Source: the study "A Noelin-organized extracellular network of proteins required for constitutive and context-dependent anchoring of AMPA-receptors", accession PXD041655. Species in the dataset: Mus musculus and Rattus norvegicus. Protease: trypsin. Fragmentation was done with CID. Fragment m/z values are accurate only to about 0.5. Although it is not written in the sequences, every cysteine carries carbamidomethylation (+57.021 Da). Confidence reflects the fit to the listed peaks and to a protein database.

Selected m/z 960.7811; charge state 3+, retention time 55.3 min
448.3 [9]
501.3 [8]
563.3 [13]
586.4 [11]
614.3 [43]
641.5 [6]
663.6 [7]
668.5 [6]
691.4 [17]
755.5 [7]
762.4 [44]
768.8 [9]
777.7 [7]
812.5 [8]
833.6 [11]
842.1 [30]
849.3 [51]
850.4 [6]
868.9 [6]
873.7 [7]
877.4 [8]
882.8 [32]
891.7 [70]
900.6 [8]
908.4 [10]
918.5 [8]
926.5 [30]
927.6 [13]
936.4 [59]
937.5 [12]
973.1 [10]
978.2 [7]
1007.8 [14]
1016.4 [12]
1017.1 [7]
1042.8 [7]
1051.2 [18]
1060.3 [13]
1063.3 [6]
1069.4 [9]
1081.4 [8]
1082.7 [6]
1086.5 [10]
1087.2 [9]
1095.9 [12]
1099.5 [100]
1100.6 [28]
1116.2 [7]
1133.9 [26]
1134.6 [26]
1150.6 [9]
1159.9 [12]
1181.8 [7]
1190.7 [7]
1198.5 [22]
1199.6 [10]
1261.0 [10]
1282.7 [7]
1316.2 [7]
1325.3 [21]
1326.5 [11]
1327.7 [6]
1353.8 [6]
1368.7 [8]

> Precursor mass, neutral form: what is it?
Taking the proton mass 1.00728 off the m/z and then multiplying by 3 gives 2879.321 Da.

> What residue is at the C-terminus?
R = arginine.

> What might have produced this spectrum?
RSTGVLPTNPEESWQVYSSAQDSEGR
Assignment confidence: 0.99
Runners-up: none close

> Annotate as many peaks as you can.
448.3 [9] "y4"
501.3 [8] "b5"
563.3 [13] "y5"
586.4 [11] "a6"
614.3 [43] "b6"
641.5 [6] "b12++"
663.6 [7] "?"
668.5 [6] "?"
691.4 [17] "y6"
755.5 [7] "?"
762.4 [44] "y7"
768.8 [9] "?"
777.7 [7] "?"
812.5 [8] "b8"
833.6 [11] "?"
842.1 [30] "b15++"
849.3 [51] "y8"
850.4 [6] "y8 isotope"
868.9 [6] "?"
873.7 [7] "?"
877.4 [8] "?"
882.8 [32] "?"
891.7 [70] "b16++"
900.6 [8] "?"
908.4 [10] "?"
918.5 [8] "y9-H2O"
926.5 [30] "b9"
927.6 [13] "b9 isotope"
936.4 [59] "y9"
937.5 [12] "y9 isotope"
973.1 [10] "b17++"
978.2 [7] "y17++"
1007.8 [14] "?"
1016.4 [12] "b18++"
1017.1 [7] "?"
1042.8 [7] "?"
1051.2 [18] "b19-H2O++"
1060.3 [13] "b19++"
1063.3 [6] "?"
1069.4 [9] "?"
1081.4 [8] "y10-H2O"
1082.7 [6] "?"
1086.5 [10] "b20-H2O++"
1087.2 [9] "?"
1095.9 [12] "b20++"
1099.5 [100] "y10"
1100.6 [28] "y10 isotope"
1116.2 [7] "?"
1133.9 [26] "y20++"
1134.6 [26] "?"
1150.6 [9] "b21-H2O++"
1159.9 [12] "b21++"
1181.8 [7] "?"
1190.7 [7] "y21++"
1198.5 [22] "y11"
1199.6 [10] "y11 isotope"
1261.0 [10] "b23++"
1282.7 [7] "?"
1316.2 [7] "b24-H2O++"
1325.3 [21] "b24++"
1326.5 [11] "?"
1327.7 [6] "?"
1353.8 [6] "?"
1368.7 [8] "b13"